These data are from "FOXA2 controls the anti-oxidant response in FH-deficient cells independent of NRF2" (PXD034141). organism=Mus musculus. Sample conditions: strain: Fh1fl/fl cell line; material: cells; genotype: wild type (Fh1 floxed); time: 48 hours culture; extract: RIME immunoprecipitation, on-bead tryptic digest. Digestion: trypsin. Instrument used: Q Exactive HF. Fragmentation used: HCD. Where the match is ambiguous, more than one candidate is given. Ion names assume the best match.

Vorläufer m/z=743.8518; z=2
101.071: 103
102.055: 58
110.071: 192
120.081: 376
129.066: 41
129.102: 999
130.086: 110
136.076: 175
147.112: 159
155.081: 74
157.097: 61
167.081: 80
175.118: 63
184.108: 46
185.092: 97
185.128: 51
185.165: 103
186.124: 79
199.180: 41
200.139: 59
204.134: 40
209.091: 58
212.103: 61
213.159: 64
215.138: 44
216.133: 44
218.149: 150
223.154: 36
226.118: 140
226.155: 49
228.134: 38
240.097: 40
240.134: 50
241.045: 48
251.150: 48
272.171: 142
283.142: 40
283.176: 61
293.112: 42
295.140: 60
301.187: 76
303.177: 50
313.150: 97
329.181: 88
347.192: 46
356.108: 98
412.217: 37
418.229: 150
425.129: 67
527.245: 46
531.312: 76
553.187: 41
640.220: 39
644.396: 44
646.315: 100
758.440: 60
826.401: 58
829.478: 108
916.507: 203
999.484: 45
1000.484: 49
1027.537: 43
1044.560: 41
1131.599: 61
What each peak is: y1+ at 147.112, y2+ at 218.149, y3+ at 347.192, y4+ at 418.229, y5+ at 531.312, y6+ at 644.396, y7+ at 758.440, y8+ at 829.478, y9+ at 916.507, y10+ at 1044.560, y11+ at 1131.599, b3+ at 356.108, y1-H2O+ at 129.102, y1-NH3+ at 130.086, y2-H2O+ at 200.139, y3-H2O+ at 329.181, y10-NH3+ at 1027.537, b2-H2O+ at 241.045, b4-H2O+ at 425.129, b5-H2O+ at 553.187, b6-H2O+ at 640.220, internal-PSQ-H2O at 295.140, internal-PSQ at 313.150, imm Q at 101.071, imm E at 102.055
Likeliest peptide: [+27.9949]-DDPSQSANLLAEAK (good, 85%)
Modified residues: formylation on the N-terminus; Mass error: -3.8 ppm; Intensity explained: 51%; Cleavages seen: 11 of 13; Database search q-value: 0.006; Source protein: Immunoglobulin G-binding protein A (spa, P38507); Taxon: Staphylococcus aureus; Measured neutral mass: 1485.689 Da